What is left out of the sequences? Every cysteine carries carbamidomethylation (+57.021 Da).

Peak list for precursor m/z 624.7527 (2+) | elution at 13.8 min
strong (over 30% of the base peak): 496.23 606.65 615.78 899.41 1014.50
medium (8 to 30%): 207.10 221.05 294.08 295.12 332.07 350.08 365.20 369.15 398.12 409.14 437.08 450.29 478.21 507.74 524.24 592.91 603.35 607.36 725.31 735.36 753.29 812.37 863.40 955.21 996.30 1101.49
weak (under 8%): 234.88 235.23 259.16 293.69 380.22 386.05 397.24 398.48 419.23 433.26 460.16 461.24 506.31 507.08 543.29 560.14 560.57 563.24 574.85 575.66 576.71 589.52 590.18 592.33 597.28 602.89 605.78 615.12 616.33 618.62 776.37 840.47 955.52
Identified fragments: 294.08 (y2 +M[Oxidation]K); 409.14 (y3 +D); 496.23 (y4 +S); 725.31 (y6 +TQ); 812.37 (y7 +S); 899.41 (y8 +S); 450.29 (y8^2); 1014.50 (y9 +D); 507.74 (y9^2); 1101.49 (y10 +S); 235.23 (b2 +FS); 350.08 (b3 +D); 437.08 (b4 +S); 524.24 (b5 +S); 753.29 (b7 +TQ); 840.47 (b8 +S); 955.21 (b9 +D); 478.21 (y4-H2O); 996.30 (y9-H2O); 332.07 (b3-H2O); 419.23 (b4-H2O); 506.31 (b5-H2O); 735.36 (b7-H2O); 207.10 (a2); 597.28 (a6); 615.78 (precursor-H2O^2)
Best match: FSDSSTQSDM[Oxidation]K
ID confidence: secure
Intensity explained: 50%
Bond coverage: 8 of 10
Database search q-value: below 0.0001
Species: Prymnesium parvum

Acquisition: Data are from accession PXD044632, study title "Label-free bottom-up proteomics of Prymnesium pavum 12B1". Sample source (organism): Prymnesium parvum. Recorded for this sample: strain: 12B1; material: lyophilized cell pellet; extract: tryptic peptides (urea/SDS lysate). Proteolytic enzyme: trypsin. Instrument: Orbitrap Fusion (fragmentation by CID). MS2 resolution: low (0.5 m/z tolerance).